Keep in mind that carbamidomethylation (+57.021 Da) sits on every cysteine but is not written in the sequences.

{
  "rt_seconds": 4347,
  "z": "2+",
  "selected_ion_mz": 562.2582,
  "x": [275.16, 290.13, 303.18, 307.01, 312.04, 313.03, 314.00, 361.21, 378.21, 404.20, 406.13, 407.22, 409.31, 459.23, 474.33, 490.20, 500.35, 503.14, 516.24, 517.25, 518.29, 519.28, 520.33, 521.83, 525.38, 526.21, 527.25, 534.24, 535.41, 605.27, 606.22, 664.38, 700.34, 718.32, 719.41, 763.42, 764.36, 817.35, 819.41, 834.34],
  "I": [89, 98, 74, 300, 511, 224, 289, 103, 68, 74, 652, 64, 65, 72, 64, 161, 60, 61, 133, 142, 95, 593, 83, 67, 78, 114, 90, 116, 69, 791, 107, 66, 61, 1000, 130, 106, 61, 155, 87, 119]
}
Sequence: (fo)-FMVLDEADR
ID confidence: very likely
Calculated monoisotopic mass: 1122.5016 Da
Precursor error: +0.3 ppm
Protein's organism: Trypanosoma cruzi
Observed mass: 1122.502 Da
Stretches of unproven order: F1-M2, D8-R9
Fragment matches: y6 (718.32), y5 (605.27), b3 (406.13), b4 (519.28), b2 (307.01), y4 (490.20), y7 (817.35), y6 M+1 (719.41), b7 (834.34), y5 M+1 (606.22), b6 (763.42), y3 (361.21), y2 (290.13), b4 M+1 (520.33), y5^2 (303.18), a3 (378.21), y7^2 (409.31), b3 M+1 (407.22), y6-H2O (700.34), b6 M+1 (764.36)

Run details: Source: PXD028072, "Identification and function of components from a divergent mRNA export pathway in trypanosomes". The analysed material came from Trypanosoma cruzi Dm28c. Conditions of this sample: strain: Dm28c; treatment: pull-down bait TcSub2. Proteolysis: trypsin. The instrument used was LTQ Orbitrap XL ETD. MS2 resolution: low (0.5 m/z tolerance).